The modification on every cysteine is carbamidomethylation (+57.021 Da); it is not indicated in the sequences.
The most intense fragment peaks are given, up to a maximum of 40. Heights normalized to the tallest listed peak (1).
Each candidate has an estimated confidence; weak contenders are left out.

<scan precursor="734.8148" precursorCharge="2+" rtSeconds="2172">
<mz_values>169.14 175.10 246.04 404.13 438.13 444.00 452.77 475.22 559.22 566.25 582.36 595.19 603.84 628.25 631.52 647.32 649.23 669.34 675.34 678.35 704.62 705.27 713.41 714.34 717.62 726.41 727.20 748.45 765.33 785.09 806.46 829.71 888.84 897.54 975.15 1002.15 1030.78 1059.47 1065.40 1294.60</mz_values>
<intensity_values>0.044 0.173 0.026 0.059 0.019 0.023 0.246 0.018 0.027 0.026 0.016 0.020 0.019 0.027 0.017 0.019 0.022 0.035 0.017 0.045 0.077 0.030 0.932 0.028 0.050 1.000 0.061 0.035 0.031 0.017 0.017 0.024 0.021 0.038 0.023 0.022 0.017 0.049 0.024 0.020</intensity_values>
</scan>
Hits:
1) [Carbamyl]-AMFGDRTNENDR: strong
Modified residues: carbamylation on the N-terminus | Monoisotopic mass: 1467.6161 Da | Matched intensity: 17% | Order not shown by the fragments: A1-M2, F3-D5, R6-T7, N8-E9, N10-D11
Matched peaks:
y7 2+ 452.77
y1 175.10
y3 404.13
y9-NH3 1059.47
b2 246.04
b9 1065.40
y5 647.32

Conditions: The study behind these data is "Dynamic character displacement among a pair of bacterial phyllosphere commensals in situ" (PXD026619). Species listed for the study: Rhizobium sp. Leaf68 and Sphingomonas sp. Leaf257. Proteins were cut into peptides with trypsin. Fragment spectra were generated by HCD and measured on Orbitrap Fusion. Low-resolution MS/MS; allow 0.5 m/z on fragment masses.